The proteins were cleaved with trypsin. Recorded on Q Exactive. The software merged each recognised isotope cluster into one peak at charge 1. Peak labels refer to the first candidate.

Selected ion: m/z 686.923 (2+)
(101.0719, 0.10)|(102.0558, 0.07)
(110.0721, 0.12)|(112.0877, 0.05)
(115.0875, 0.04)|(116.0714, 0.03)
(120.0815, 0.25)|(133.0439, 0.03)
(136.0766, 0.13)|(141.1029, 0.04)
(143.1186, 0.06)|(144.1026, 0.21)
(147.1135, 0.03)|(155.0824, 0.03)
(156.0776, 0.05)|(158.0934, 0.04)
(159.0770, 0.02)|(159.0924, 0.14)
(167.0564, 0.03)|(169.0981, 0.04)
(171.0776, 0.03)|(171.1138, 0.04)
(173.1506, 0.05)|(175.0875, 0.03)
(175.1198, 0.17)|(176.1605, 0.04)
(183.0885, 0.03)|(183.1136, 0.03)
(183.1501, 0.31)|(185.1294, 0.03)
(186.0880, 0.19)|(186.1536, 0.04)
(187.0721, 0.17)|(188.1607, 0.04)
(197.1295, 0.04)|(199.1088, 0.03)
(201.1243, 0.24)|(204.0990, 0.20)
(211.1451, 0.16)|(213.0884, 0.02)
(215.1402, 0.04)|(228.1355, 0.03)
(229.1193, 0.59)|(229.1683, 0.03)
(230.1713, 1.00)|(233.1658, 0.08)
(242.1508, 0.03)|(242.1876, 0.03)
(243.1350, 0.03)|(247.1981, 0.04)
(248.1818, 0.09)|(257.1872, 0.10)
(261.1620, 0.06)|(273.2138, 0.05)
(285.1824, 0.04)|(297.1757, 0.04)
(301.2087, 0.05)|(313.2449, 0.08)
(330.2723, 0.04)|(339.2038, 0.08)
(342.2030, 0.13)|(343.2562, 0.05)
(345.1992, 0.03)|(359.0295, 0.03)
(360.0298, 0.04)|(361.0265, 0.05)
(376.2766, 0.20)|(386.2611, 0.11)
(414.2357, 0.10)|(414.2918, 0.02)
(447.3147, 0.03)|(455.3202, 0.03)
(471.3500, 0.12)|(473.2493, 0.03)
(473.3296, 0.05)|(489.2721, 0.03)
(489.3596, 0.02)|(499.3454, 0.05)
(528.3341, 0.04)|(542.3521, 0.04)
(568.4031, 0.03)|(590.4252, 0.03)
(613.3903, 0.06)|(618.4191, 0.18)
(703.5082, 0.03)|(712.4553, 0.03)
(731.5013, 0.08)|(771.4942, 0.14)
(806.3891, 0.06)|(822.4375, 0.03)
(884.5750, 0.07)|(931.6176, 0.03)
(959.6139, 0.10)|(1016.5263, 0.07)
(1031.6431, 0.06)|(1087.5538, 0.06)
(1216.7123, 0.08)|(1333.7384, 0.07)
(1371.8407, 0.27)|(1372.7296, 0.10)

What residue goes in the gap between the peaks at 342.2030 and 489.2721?
Peak-to-peak difference 147.0691; matches phenylalanine (F), residue mass 147.0684.

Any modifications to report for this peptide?
Yes. Modification entry: a TMT 6/10/11-plex tag on K6.

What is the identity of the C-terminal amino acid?
Glycine [G].

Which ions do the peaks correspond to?
204.0990: y2, 414.2357: y4, 771.4942: y5, 884.5750: y6, 1031.6431: y7, 229.1193: b2, 342.2030: b3, 489.2721: b4, 959.6139: b6, 186.0880: y2-H2O, 187.0721: y2-NH3, 201.1243: a2, 931.6176: a6, 339.2038: int. PIQ, 568.4031: int. LK[TMT6plex]P, 618.4191: int. FLK[TMT6plex], 731.5013: int. IFLK[TMT6plex], 101.0719: Q immonium, 102.0558: E immonium, 120.0815: F immonium, 230.1713: whole tag

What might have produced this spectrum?
1) VEIFLK[TMT6plex]PIQG: 0.99

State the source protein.
OmpA family protein (H16_A2944, Q0K7K1), residues 203 to 212.

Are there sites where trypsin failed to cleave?
No, none.

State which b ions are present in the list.
b2, b3, b4 and b6.

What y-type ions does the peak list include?
y2, y4, y5, y6 and y7.